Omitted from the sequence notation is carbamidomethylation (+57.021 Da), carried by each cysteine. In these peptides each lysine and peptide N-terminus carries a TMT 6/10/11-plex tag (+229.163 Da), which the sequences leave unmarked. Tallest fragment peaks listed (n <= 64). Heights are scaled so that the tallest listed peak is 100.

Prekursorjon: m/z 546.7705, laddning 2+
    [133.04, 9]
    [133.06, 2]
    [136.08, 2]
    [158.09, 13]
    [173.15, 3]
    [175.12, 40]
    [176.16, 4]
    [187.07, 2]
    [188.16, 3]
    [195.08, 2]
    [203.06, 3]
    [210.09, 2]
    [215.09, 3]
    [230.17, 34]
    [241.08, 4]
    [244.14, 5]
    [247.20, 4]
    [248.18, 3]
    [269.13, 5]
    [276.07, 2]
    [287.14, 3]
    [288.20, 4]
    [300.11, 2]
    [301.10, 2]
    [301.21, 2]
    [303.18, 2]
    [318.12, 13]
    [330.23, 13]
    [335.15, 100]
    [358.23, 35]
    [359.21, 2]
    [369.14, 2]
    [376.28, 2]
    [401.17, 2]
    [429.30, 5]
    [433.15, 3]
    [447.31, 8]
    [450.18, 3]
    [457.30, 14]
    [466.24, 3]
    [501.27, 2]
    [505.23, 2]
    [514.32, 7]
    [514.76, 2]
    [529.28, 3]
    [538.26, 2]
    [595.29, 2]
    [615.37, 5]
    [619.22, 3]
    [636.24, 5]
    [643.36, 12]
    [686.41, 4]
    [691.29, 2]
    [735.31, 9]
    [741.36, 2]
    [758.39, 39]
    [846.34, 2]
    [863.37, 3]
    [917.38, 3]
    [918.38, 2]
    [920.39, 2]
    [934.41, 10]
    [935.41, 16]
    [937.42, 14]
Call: QVGEDCR, probability 99%
Calculated monoisotopic mass: 1091.5232 Da; Mass error: +2.9 ppm; Protein: Septin-6 (Septin6, Q9R1T4); Observed mass: 1091.526 Da; Order taken from the database: none
Assignments:
    [133.04, 9] (imm(C(cam)))
    [133.06, 2] (unassigned)
    [136.08, 2] (unassigned)
    [158.09, 13] (y1-NH3)
    [173.15, 3] (unassigned)
    [175.12, 40] (y1)
    [176.16, 4] (unassigned)
    [187.07, 2] (GE internal)
    [188.16, 3] (unassigned)
    [195.08, 2] (unassigned)
    [203.06, 3] (unassigned)
    [210.09, 2] (unassigned)
    [215.09, 3] (unassigned)
    [230.17, 34] (intact tag)
    [241.08, 4] (unassigned)
    [244.14, 5] (unassigned)
    [247.20, 4] (unassigned)
    [248.18, 3] (unassigned)
    [269.13, 5] (unassigned)
    [276.07, 2] (DC internal)
    [287.14, 3] (unassigned)
    [288.20, 4] (unassigned)
    [300.11, 2] (unassigned)
    [301.10, 2] (unassigned)
    [301.21, 2] (unassigned)
    [303.18, 2] (unassigned)
    [318.12, 13] (y2-NH3)
    [330.23, 13] (a1)
    [335.15, 100] (y2)
    [358.23, 35] (b1)
    [359.21, 2] (unassigned)
    [369.14, 2] (unassigned)
    [376.28, 2] (unassigned)
    [401.17, 2] (VGED internal)
    [429.30, 5] (a2)
    [433.15, 3] (y3-NH3)
    [447.31, 8] (unassigned)
    [450.18, 3] (y3)
    [457.30, 14] (b2)
    [466.24, 3] (unassigned)
    [501.27, 2] (unassigned)
    [505.23, 2] (unassigned)
    [514.32, 7] (b3)
    [514.76, 2] (unassigned)
    [529.28, 3] (unassigned)
    [538.26, 2] (precursor-NH3++)
    [595.29, 2] (unassigned)
    [615.37, 5] (a4)
    [619.22, 3] (y5-NH3)
    [636.24, 5] (y5)
    [643.36, 12] (b4)
    [686.41, 4] (unassigned)
    [691.29, 2] (unassigned)
    [735.31, 9] (y6)
    [741.36, 2] (b5-NH3)
    [758.39, 39] (b5)
    [846.34, 2] (unassigned)
    [863.37, 3] (unassigned)
    [917.38, 3] (unassigned)
    [918.38, 2] (unassigned)
    [920.39, 2] (unassigned)
    [934.41, 10] (unassigned)
    [935.41, 16] (unassigned)
    [937.42, 14] (unassigned)

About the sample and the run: The analysed material came from Mus musculus. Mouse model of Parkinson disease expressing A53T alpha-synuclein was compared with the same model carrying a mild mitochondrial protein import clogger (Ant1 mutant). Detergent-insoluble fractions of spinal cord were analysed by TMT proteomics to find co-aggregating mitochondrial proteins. Recorded for this sample: material: spinal cord, Triton X-100 insoluble fraction; extract: 0.5% Triton X-100 insoluble fraction. Cleavage enzyme: trypsin. Data were collected on Orbitrap Fusion Lumos.